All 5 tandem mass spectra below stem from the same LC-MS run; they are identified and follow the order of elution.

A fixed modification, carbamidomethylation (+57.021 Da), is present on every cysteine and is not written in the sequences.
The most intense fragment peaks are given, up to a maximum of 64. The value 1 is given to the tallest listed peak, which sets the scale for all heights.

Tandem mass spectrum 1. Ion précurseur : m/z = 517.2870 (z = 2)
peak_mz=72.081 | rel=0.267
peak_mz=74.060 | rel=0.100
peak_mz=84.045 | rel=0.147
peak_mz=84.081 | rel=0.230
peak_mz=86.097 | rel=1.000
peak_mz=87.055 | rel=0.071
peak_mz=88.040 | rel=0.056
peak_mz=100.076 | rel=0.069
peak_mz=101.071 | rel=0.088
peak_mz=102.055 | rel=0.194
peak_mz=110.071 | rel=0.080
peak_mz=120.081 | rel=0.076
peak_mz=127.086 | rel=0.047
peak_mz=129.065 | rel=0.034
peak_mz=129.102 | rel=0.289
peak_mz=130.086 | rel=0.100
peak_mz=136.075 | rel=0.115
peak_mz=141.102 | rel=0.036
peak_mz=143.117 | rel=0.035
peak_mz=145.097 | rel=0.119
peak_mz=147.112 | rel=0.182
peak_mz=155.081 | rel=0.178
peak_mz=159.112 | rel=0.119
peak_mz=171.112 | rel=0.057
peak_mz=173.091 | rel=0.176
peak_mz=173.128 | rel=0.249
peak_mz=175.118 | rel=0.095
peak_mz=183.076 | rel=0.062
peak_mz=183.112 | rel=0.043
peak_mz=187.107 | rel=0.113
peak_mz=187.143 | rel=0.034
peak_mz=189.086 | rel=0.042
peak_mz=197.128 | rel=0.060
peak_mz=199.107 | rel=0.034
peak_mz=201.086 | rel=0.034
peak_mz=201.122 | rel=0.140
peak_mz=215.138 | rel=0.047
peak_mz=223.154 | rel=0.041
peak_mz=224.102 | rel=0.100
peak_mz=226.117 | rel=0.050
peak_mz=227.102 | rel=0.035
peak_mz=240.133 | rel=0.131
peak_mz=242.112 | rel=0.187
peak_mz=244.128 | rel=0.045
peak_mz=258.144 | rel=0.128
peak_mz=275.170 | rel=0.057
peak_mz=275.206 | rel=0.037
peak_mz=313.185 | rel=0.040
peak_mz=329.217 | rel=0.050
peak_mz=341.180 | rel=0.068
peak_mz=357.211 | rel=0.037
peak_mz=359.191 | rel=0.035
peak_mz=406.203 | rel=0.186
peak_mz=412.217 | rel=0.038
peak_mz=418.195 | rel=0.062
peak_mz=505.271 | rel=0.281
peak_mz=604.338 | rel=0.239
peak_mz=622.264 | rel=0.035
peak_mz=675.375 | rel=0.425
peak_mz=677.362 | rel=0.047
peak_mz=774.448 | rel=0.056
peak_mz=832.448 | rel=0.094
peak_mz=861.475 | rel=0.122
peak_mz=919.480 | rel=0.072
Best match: ATSVAVVGSSR
Est. probability: 99%
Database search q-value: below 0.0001; Stretches of unproven order: A1-T2, G8-S10
Ion assignments:
* 72.081 = immonium V
* 74.060 = immonium T
* 145.097 = a2
* 155.081 = b2-H2O
* 173.091 = b2
* 175.118 = y1
* 226.117 = internal VGS-H2O
* 240.133 = internal SVA-H2O
* 242.112 = b3-H2O
* 244.128 = internal VGS
* 258.144 = internal SVA
* 341.180 = b4-H2O
* 357.211 = internal SVAV
* 359.191 = b4
* 406.203 = y4
* 412.217 = b5-H2O
* 505.271 = y5
* 604.338 = y6
* 675.375 = y7
* 774.448 = y8
* 861.475 = y9

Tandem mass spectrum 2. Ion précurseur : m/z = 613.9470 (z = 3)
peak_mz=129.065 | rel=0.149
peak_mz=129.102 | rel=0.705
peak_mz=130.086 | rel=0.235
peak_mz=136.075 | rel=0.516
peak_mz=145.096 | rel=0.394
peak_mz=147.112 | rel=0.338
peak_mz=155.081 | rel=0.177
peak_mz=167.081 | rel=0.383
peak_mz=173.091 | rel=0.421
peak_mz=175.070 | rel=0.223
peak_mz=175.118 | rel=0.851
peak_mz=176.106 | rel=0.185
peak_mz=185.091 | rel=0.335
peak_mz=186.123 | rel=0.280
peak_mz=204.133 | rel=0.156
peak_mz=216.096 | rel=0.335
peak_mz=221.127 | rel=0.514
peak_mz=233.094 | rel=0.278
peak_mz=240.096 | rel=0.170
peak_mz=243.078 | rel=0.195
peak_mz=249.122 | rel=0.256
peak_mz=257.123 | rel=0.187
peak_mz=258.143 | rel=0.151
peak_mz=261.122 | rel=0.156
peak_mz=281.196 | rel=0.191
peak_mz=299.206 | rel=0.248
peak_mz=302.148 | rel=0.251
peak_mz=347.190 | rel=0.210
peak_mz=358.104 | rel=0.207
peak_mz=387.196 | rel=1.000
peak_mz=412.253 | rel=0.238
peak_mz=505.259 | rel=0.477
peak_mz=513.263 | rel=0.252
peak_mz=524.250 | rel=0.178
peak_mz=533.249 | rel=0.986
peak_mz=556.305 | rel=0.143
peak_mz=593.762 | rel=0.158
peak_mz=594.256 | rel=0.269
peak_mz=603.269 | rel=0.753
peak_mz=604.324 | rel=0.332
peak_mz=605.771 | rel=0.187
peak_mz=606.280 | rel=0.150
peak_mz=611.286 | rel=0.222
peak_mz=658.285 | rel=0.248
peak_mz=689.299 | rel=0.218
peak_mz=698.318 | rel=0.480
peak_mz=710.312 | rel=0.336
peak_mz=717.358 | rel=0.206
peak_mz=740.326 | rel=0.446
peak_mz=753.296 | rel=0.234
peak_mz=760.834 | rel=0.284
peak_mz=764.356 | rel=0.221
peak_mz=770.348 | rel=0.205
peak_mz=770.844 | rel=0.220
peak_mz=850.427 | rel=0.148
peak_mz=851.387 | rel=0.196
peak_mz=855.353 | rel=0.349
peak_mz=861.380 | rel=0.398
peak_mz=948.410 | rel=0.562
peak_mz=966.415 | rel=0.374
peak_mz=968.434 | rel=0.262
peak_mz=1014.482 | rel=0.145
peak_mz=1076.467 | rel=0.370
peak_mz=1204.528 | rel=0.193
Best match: ATFTSQQQSYSSHPDR
Est. probability: 99%
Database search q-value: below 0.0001; Stretches of unproven order: A1-T2, S5-Q6, P14-D15
Ion assignments:
* 136.075 = immonium Y
* 145.096 = a2
* 155.081 = b2-H2O
* 173.091 = b2
* 175.118 = y1
* 302.148 = b3-H2O
* 387.196 = y3
* 524.250 = y4
* 593.762 = y10-H2O++
* 594.256 = y5-NH3
* 611.286 = y5
* 658.285 = y11-NH3++
* 698.318 = y6
* 710.312 = y12++
* 760.834 = y13++
* 764.356 = b7
* 861.380 = y7
* 948.410 = y8
* 1076.467 = y9
* 1204.528 = y10

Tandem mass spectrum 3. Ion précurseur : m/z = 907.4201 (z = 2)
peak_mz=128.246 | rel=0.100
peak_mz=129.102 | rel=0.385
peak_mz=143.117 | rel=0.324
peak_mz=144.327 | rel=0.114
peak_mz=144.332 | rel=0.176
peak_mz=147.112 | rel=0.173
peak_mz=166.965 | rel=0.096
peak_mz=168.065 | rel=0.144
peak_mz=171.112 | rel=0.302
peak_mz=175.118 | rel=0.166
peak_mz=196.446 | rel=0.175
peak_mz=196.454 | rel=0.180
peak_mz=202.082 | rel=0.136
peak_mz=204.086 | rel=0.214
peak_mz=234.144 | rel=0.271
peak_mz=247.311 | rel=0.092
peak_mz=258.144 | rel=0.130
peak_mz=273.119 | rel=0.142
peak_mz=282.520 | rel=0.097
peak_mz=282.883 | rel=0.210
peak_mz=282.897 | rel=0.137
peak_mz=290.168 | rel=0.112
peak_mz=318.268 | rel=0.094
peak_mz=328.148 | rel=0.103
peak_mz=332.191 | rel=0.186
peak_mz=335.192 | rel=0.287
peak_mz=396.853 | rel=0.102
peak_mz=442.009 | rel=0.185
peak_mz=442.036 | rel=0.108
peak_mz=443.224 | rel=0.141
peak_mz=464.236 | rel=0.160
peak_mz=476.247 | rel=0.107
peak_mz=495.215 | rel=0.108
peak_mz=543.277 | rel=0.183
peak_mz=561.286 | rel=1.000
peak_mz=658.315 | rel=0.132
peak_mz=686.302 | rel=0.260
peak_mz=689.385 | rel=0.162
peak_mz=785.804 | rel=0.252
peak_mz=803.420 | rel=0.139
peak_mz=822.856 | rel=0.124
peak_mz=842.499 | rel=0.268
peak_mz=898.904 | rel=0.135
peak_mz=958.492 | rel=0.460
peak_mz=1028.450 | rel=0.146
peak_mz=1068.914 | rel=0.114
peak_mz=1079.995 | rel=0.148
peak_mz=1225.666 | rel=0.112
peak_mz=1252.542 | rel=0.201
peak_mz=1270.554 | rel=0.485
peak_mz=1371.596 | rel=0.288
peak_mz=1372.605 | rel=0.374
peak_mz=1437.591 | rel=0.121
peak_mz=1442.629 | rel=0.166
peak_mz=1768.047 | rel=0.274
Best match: GISNATGGCCFKPETSK
Est. probability: 90%
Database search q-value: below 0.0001; Stretches of unproven order: G1-I2, C9-F11
Ion assignments:
* 129.102 = y1-H2O
* 143.117 = a2
* 147.112 = y1
* 171.112 = b2
* 202.082 = internal SN
* 234.144 = y2
* 258.144 = b3
* 273.119 = internal SNA
* 328.148 = internal PET
* 335.192 = y3
* 443.224 = b5
* 464.236 = y4
* 543.277 = y5-H2O
* 561.286 = y5
* 658.315 = b8
* 686.302 = y12++
* 689.385 = y6
* 898.904 = prec-NH3++
* 1252.542 = y11-H2O
* 1270.554 = y11
* 1371.596 = y12
* 1372.605 = y12 isotope
* 1442.629 = y13

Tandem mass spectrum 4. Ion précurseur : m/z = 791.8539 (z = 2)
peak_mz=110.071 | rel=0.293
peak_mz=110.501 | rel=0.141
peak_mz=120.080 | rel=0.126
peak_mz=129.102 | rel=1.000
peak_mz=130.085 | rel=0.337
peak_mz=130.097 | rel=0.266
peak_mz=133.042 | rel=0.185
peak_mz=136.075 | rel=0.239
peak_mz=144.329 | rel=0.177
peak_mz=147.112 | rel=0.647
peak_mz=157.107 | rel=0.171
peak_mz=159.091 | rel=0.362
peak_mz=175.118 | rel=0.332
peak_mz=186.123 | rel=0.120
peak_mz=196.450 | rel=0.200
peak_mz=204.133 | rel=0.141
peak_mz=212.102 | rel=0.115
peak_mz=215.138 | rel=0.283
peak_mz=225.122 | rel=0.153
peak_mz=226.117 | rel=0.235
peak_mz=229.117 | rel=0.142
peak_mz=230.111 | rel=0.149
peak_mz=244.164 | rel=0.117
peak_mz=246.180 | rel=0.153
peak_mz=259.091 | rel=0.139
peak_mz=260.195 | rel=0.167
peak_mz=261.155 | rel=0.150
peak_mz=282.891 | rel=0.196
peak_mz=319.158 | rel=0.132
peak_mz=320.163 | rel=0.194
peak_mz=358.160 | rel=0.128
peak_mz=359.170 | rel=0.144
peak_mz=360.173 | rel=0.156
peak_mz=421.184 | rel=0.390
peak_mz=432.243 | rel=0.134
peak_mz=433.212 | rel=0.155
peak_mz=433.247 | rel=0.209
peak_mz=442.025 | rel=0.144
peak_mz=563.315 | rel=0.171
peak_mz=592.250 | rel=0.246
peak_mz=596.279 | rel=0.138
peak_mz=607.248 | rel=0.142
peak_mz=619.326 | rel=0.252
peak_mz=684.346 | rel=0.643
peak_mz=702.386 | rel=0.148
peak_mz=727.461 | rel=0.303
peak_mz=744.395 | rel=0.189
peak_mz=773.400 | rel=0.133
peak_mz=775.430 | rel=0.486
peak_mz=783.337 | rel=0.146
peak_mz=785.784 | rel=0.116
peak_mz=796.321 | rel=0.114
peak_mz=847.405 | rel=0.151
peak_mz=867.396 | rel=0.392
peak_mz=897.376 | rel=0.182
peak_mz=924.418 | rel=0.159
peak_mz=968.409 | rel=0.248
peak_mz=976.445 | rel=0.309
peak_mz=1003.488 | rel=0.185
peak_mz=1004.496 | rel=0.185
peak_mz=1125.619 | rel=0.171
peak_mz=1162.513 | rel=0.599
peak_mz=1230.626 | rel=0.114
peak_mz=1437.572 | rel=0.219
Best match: RPAMLDYEADCNK
Est. probability: 99%
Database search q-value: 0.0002; Stretches of unproven order: R1-D6, A9-D10
Ion assignments:
* 129.102 = y1-H2O
* 130.085 = y1-NH3
* 133.042 = immonium C(cam)
* 136.075 = immonium Y
* 147.112 = y1
* 261.155 = y2
* 421.184 = y3
* 607.248 = y5
* 684.346 = b6
* 783.337 = prec-NH3++
* 847.405 = b7
* 976.445 = b8
* 1162.513 = b10

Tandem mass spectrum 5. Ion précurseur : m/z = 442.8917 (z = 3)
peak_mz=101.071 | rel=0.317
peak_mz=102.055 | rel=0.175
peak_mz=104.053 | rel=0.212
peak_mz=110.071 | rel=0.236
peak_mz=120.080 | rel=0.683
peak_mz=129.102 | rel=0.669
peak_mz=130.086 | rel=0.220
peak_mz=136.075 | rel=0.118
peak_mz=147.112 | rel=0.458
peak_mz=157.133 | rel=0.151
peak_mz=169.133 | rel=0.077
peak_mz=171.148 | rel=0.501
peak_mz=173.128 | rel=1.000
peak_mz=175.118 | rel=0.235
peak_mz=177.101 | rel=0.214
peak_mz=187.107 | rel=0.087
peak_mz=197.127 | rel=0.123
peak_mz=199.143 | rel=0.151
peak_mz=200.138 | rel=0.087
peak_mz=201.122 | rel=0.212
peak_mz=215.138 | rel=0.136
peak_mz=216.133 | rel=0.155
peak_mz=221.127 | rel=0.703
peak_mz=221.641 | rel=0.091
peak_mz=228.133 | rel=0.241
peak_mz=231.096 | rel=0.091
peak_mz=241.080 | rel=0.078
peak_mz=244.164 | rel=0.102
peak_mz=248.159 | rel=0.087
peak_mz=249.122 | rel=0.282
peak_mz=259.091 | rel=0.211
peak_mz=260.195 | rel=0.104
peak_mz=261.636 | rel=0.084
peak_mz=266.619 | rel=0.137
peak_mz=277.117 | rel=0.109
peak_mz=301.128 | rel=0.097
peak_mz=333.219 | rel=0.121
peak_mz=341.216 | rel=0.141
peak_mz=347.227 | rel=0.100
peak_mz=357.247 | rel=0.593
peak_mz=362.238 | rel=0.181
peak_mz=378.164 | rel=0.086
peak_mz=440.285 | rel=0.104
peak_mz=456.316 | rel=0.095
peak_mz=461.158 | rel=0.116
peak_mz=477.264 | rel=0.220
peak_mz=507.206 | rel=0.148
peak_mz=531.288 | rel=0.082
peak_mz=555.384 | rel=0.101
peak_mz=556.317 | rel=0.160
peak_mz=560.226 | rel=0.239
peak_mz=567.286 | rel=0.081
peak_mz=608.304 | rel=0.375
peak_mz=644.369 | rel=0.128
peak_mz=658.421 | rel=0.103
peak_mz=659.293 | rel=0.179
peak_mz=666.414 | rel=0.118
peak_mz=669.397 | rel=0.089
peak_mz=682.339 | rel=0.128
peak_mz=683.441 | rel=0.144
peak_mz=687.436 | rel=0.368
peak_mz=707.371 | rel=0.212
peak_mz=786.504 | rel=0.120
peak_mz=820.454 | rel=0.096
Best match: TFEEIVMDSKK
Est. probability: 99%
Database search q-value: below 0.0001; Stretches of unproven order: T1-F2, S9-K10
Ion assignments:
* 102.055 = immonium E
* 104.053 = immonium M
* 120.080 = immonium F
* 129.102 = y1-H2O
* 130.086 = y1-NH3
* 147.112 = y1
* 221.127 = a2
* 249.122 = b2
* 362.238 = y3
* 378.164 = b3
* 477.264 = y4
* 507.206 = b4
* 608.304 = y5
* 707.371 = y6
* 820.454 = y7

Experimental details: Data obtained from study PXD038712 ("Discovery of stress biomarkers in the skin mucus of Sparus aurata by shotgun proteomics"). Source species: Sparus aurata. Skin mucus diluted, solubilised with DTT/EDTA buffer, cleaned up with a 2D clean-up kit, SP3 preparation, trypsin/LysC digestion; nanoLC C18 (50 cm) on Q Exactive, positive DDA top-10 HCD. Recorded for this sample: material: skin mucus; treatment: hypoxia. Digestion: trypsin. Measurements were performed with Q Exactive as the instrument.